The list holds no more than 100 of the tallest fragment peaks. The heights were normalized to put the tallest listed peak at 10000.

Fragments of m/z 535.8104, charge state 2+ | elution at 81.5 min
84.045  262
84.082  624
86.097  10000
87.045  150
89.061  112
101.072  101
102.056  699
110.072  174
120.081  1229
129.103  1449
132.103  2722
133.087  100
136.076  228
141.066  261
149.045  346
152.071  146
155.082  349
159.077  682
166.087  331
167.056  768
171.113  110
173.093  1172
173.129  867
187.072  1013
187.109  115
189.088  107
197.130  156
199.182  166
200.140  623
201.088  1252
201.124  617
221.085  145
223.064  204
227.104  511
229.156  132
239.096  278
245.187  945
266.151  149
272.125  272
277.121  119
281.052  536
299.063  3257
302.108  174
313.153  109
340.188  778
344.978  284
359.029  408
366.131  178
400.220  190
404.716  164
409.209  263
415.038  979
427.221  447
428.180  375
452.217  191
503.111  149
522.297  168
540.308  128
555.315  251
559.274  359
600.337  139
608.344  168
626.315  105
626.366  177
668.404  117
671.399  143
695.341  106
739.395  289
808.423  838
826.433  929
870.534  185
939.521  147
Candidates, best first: {"AEAKPELSLL": "99%"}
Molecular formula: C48H83N11O16 | Bond coverage: 7 of 9 | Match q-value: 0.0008 | From protein: Isoamyl acetate-hydrolyzing esterase 1 homolog (IAH1, Q2TAA2) | Species: Homo sapiens
Annotation: 132.103 (y1), 245.187 (y2), 671.399 (y6), 870.534 (y8), 201.088 (b2), 272.125 (b3), 400.220 (b4), 626.315 (b6), 739.395 (b7), 826.433 (b8), 939.521 (b9), 808.423 (b8-H2O), 404.716 (b8-H2O²⁺), 173.093 (a2), 173.129 (internal LS-CO), 200.140 (internal AK), 201.124 (internal LS), 227.104 (internal PE), 340.188 (internal PEL), 427.221 (internal PELS), 540.308 (internal PELSL), 84.045 (immonium E-H2O), 84.082 (immonium K-NH3), 86.097 (immonium L/I), 102.056 (immonium E)

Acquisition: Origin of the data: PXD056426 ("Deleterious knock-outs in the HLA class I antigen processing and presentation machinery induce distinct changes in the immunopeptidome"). This one is from Homo sapiens. Sample conditions: strain: HAP1; material: cultured cells; extract: HLA class I immunopeptides (W6/32 immunoprecipitation). The peptides under study were measured in the absence of a protease digestion step. Fragmentation was carried out by HCD, with Q Exactive HF as the instrument.